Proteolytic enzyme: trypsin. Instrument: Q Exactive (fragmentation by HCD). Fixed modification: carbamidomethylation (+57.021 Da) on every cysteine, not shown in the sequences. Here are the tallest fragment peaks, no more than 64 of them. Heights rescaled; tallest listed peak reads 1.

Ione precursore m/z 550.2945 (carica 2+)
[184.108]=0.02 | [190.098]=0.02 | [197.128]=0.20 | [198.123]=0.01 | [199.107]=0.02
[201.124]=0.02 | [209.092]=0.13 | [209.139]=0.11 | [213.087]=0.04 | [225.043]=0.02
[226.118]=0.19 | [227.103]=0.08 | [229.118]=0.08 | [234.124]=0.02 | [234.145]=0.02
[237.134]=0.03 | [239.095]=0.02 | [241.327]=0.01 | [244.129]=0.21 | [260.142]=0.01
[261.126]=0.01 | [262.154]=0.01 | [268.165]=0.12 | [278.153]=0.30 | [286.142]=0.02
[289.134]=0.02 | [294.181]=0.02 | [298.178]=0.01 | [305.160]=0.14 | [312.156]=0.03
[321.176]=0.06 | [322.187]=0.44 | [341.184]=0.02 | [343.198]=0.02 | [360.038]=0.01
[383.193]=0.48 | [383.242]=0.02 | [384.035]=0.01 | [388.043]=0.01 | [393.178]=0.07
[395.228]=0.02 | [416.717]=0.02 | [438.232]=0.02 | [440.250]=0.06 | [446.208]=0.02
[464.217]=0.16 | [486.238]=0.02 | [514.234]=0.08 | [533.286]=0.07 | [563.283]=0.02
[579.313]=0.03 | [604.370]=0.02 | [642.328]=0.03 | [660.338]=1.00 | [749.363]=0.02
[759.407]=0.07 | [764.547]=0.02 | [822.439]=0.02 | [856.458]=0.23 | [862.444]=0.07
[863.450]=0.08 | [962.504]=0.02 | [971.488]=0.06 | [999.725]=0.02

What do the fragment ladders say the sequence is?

Since the precursor at m/z 550.2945 has charge 2+, its neutral mass is 1098.574 Da.

y series | from C-terminus | start H2O + H+ (19.018):
y2 278.153: +259.135 = a gap (could be K + M, in either order)
y3 393.178: +115.025 = D
y4 464.217: +71.039 = A
y5 563.283: +99.066 = V
y6 660.338: +97.055 = P
y7 759.407: +99.069 = V
y8 856.458: +97.051 = P
y9 971.488: +115.030 = D
What remains between the final y ion and the whole peptide (MH+)? 128.09 = K

Beginning at a proton (1.007), read the b ions from the N-terminus:
b2 244.129: +243.122 = a gap (could be D + K, or R + S, in either order)
b3 341.184: +97.055 = P
b4 440.250: +99.066 = V
b? 822.439: +382.189 = a gap of unknown composition
MH+ less water exceeds the last b ion by 259.13, corresponding to a gap (could be K + M, in either order)

Putting the steps together: KDPVPVAD[259.135]. This is not a full sequence.

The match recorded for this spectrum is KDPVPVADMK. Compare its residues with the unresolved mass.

The gap of 259.135 is MK, calculated 259.135.
Calculated mass 1098.574 Da; observed 1098.574 Da.

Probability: 99%
Ion assignments:
197.128 PV internal
213.087 DP internal
226.118 b2-H2O
227.103 b2-NH3
244.129 b2
260.142 y2-H2O
261.126 y2-NH3
268.165 PVA internal
278.153 y2
286.142 VAD internal
294.181 PVP internal
312.156 DPV internal
341.184 b3
383.193 PVAD internal
393.178 y3
440.250 b4
446.208 y4-H2O
464.217 y4
514.234 PVADM internal
563.283 y5
579.313 PVPVAD internal
642.328 y6-H2O
660.338 y6
759.407 y7
822.439 b8
856.458 y8
971.488 y9